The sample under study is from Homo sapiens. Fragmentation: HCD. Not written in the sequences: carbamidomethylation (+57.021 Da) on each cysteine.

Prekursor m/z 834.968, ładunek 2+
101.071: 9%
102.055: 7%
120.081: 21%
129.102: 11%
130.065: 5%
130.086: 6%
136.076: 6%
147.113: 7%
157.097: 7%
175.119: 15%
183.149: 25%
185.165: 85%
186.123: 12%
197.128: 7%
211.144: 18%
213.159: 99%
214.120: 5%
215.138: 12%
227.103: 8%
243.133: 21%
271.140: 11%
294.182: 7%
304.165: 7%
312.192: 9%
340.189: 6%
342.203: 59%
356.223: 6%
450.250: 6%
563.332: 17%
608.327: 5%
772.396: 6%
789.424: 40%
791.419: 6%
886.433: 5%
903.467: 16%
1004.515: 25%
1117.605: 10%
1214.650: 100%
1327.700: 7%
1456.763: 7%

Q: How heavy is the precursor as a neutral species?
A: With 1.00728 as the proton mass, (m/z − 1.00728) × 2 = 1667.921 Da.

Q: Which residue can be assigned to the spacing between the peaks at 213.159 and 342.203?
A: Delta = 129.044; match: glutamate (E) (residue mass 129.043).

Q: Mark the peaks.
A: y1 +R at 175.12, y3 +FQ at 450.25, y4 +L at 563.33, y6 +PE at 789.42, y7 +N at 903.47, y8 +T at 1004.52, y9 +L at 1117.61, y10 +P at 1214.65, y12 +EL at 1456.76, b2 +VI at 213.16, b3 +E at 342.20, y6-NH3 at 772.40, y7-NH3 at 886.43, a2 at 185.17, LP-CO internal at 183.15, LT-H2O internal at 197.13, LP internal at 211.14, LT internal at 215.14, PE internal at 227.10, IE internal at 243.13, PLT-H2O internal at 294.18, PLT internal at 312.19, ELP internal at 340.19, imm Q at 101.07, imm E at 102.06, imm F at 120.08

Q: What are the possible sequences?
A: VIELPLTNPELFQR
Estimated confidence: 99%
Alternative assignments: n/a

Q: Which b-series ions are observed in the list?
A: b2 and b3.